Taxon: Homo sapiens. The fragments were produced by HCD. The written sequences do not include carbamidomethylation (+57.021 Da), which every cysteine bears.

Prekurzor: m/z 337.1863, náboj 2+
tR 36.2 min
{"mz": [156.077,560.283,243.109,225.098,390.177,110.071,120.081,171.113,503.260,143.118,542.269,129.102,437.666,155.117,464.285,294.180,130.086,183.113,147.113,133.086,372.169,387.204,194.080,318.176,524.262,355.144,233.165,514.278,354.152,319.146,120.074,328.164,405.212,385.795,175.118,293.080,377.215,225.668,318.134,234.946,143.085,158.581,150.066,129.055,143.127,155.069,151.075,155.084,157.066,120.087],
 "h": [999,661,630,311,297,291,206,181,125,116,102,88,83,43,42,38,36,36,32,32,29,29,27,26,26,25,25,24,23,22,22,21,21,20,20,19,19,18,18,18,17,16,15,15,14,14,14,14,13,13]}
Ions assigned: y1 at 156.077, y5 at 560.283, y2 at 243.109, y2-H2O at 225.098, y3 at 390.177, immonium H at 110.071, immonium F at 120.081, b2 at 171.113, y4 at 503.260, a2 at 143.118, y5-H2O at 542.269, y3-H2O at 372.169, internal-GLFS at 405.212
Rank 1: IGLFSH
Conf.: more likely than not
Not ruled out: LGLFSH [less likely]
Observed mass: 672.358 Da